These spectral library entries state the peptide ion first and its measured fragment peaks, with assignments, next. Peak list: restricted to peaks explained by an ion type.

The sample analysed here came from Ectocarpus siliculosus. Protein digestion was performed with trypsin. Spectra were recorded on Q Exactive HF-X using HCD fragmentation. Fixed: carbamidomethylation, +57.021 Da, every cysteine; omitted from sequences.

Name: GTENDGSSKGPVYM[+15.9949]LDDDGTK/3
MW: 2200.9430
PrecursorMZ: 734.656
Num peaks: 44
155.082 10 GP internal
159.076 43 b2
203.102 11 TE-CO internal
216.135 24 SK internal
226.082 29 EN-H2O internal
230.079 21 ND internal
231.097 10 TE internal
244.093 15 EN internal
248.160 14 y2
270.108 58 b3-H2O
305.182 65 y3
311.105 14 YM[+15.9949] internal
417.210 12 GPVY internal
420.210 42 y4
505.230 10 y9-CH4SO²⁺
517.190 13 b5
535.236 34 y5
537.226 26 y9²⁺
650.262 73 y6
727.848 20 y13²⁺
728.348 21 y13²⁺ isotope
728.659 13 precursor-H2O³⁺
763.348 100 y7
771.362 24 y14²⁺
811.388 24 y16-CH4SO²⁺
814.878 21 y15²⁺
843.389 82 y16²⁺
846.384 26 y8-CH4SO
868.904 19 y17-CH4SO²⁺
900.903 53 y17²⁺
910.382 62 y8
916.368 11 b10-NH3
925.923 31 y18-CH4SO²⁺
949.413 15 y18-NH3²⁺
957.926 49 y18²⁺
990.446 10 y19-CH4SO²⁺
1009.452 30 y9-CH4SO
1013.443 15 y19-H2O²⁺
1022.444 18 y19²⁺
1073.447 60 y9
1205.576 14 y11-CH4SO
1262.592 27 y12-CH4SO
1269.567 23 y11
1326.589 57 y12
Chance of being right: 0.99

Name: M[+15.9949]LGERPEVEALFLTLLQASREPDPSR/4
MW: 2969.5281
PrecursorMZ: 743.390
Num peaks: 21
233.132 23 a2
261.126 8 b2
359.203 100 y3
529.252 27 b9²⁺
564.770 40 b10²⁺
571.285 8 y5
571.778 10 y10²⁺
621.313 12 b11²⁺
628.322 18 y11²⁺
684.864 17 y12²⁺
735.389 57 y13²⁺
791.929 41 y14²⁺
829.386 8 b7
865.462 46 y15²⁺
904.149 22 y24³⁺
922.009 10 y16²⁺
928.453 7 b8
957.528 8 y17²⁺
1057.497 10 b9
1128.534 34 b10
1241.621 21 b11
Chance of being right: 0.99

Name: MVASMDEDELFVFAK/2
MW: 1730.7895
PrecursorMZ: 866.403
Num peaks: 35
120.081 9 F immonium
129.103 9 y1-H2O
130.087 4 y1-NH3
143.118 2 VA-CO internal
147.113 9 y1
159.077 6 AS internal
171.113 4 VA internal
191.085 4 SM-CO internal
203.121 100 a2
218.150 12 y2
219.080 4 SM internal
231.116 56 b2
240.134 3 VAS-H2O internal
245.076 4 DE internal
247.075 3 MD internal
258.145 3 VAS internal
302.154 17 b3
334.106 4 SMD internal
358.160 3 DEL internal
365.219 26 y3
371.176 8 b4-H2O
389.185 7 b4
405.142 4 ASMD internal
464.287 15 y4
489.144 2 DEDE internal
505.228 3 DELF internal
611.356 13 y5
724.444 6 y6
853.484 6 y7
968.517 8 y8
1097.553 8 y9
1212.578 18 y10
1343.618 9 y11
1430.651 12 y12
1501.693 15 y13
Chance of being right: 0.99